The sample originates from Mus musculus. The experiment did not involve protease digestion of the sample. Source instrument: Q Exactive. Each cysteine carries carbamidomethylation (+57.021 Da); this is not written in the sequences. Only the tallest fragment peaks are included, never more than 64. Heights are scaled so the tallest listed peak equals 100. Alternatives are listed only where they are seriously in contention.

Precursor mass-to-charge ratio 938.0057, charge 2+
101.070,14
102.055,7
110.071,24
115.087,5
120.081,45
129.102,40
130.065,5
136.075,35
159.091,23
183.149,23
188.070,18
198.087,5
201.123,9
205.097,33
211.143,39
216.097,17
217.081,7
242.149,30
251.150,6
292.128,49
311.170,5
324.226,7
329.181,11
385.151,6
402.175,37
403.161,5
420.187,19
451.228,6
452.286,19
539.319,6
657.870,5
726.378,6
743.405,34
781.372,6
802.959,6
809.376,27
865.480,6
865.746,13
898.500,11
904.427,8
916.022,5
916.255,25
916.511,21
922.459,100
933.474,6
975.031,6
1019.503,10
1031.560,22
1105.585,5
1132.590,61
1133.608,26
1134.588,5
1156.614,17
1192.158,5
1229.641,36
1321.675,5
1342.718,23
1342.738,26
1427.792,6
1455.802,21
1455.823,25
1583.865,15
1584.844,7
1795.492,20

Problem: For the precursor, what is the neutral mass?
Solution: 1873.997 Da, calculated as (m/z − 1.00728) × 2.

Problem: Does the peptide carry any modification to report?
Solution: No, none to report.

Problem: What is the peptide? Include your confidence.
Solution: TDVENLHLPLPLLQSW - 0.99

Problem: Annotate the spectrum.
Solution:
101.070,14 immonium Q
102.055,7 immonium E
110.071,24 immonium H
115.087,5 ?
120.081,45 ?
129.102,40 ?
130.065,5 ?
136.075,35 ?
159.091,23 immonium W
183.149,23 int(LP-CO)
188.070,18 ?
198.087,5 int(QS-H2O)
201.123,9 ?
205.097,33 y1
211.143,39 int(LP)
216.097,17 int(QS)
217.081,7 b2
242.149,30 int(LQ)
251.150,6 int(LH)
292.128,49 y2
311.170,5 int(LQS-H2O)
324.226,7 int(LPL)
329.181,11 int(LQS)
385.151,6 ?
402.175,37 y3-H2O
403.161,5 y3-NH3
420.187,19 y3
451.228,6 ?
452.286,19 int(PLLQ)
539.319,6 int(PLLQS)
657.870,5 ?
726.378,6 y6-NH3
743.405,34 y6
781.372,6 ?
802.959,6 ?
809.376,27 b7
865.480,6 ?
865.746,13 ?
898.500,11 ?
904.427,8 ?
916.022,5 ?
916.255,25 ?
916.511,21 ?
922.459,100 b8
933.474,6 ?
975.031,6 ?
1019.503,10 b9
1031.560,22 ?
1105.585,5 ?
1132.590,61 b10
1133.608,26 ?
1134.588,5 ?
1156.614,17 ?
1192.158,5 ?
1229.641,36 b11
1321.675,5 ?
1342.718,23 ?
1342.738,26 b12
1427.792,6 ?
1455.802,21 ?
1455.823,25 b13
1583.865,15 b14
1584.844,7 ?
1795.492,20 ?